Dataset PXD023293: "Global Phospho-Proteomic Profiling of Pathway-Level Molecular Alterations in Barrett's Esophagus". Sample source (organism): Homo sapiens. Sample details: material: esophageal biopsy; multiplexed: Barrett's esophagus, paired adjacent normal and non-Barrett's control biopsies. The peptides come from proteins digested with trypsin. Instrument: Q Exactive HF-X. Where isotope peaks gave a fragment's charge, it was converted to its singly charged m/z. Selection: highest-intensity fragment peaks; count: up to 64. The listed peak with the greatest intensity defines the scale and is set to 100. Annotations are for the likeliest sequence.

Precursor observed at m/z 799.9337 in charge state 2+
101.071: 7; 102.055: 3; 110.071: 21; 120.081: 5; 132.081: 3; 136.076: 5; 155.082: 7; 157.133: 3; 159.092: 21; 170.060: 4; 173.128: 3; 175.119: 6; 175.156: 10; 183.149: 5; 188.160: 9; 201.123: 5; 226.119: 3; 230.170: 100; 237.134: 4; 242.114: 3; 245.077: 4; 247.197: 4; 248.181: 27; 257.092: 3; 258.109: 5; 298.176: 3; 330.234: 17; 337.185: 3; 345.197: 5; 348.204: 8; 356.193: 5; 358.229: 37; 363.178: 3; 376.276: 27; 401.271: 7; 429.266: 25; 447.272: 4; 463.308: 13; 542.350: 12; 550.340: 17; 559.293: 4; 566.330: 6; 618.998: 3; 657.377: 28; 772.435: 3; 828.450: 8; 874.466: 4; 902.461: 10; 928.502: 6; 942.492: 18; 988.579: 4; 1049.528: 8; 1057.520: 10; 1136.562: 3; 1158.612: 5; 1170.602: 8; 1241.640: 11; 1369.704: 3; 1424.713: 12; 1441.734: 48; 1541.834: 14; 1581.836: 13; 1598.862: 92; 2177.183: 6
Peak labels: 101.071 is immonium Q; 120.081 is immonium F; 230.170 is tag ion; 330.234 is a1; 358.229 is b1; 376.276 is y1; 401.271 is a2; 429.266 is b2; 463.308 is y2; 542.350 is b3; 550.340 is y3; 657.377 is b4; 828.450 is y5; 874.466 is a6; 902.461 is b6; 942.492 is y6; 1049.528 is b7; 1057.520 is y7; 1136.562 is b8; 1170.602 is y8; 1241.640 is y9; 1598.862 is precursor
Suggested sequence: [TMT6plex]-QALDNMFSSK[TMT6plex]
Confidence: almost certain
Calculated monoisotopic mass: 1597.8540 Da
Mass error: -0.7 ppm
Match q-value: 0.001
Protein's organism: Homo sapiens
Neutral mass: 1597.853 Da
Order not shown by the fragments: none